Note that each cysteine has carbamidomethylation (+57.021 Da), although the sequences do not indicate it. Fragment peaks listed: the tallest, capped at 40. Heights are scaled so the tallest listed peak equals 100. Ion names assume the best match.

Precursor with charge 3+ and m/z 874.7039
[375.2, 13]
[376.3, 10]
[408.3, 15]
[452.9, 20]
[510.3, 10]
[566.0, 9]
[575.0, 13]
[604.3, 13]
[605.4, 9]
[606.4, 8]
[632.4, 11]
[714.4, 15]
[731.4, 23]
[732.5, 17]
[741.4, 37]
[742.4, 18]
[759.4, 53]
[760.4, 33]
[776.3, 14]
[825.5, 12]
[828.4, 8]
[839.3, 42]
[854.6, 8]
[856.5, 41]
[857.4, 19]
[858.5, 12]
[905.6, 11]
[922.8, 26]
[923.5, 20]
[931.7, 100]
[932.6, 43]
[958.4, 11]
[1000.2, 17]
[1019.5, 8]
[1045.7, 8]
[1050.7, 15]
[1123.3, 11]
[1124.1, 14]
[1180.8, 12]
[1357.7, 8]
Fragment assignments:
- 931.7: y18++
- 759.4: b6
- 856.5: b7
- 741.4: b6-H2O
- 760.4: b6 isotope
- 731.4: a6 or y14-H2O++
- 452.9: y9++
- 857.4: b7 isotope
- 742.4: b6-H2O isotope
- 732.5: y7
- 1000.2: y19++ or b18-H2O++
- 1050.7: y20++
- 714.4: y7-H2O
- 408.3: b3
- 604.3: y6
- 375.2: y4
- 575.0: y11++
- 1180.8: b21++
- 825.5: y16-H2O++ or b23+++
- 632.4: y12++
- 510.3: y10++
- 1357.7: b12
- 828.4: a7
- 1019.5: y10
Best match: YDEITHPPSTTDDEN[+0.9840]GDKNDNGGK with an M+2 precursor (70%); alternatively YDEITHPPSTTDDENGDKNDN[+0.9840]GGK with an M+2 precursor (10%)
Neutral mass: 2621.090 Da (M+2 peak)

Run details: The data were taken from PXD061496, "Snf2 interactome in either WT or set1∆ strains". The sample comes from Saccharomyces cerevisiae. The sample: material: Snf2-GFP affinity purification; extract: GFP nanobody pull-down, in-gel trypsin digest. Enzyme used for proteolysis: trypsin. Acquisition was done on Orbitrap Fusion. Expect fragment mass errors of up to 0.5 m/z.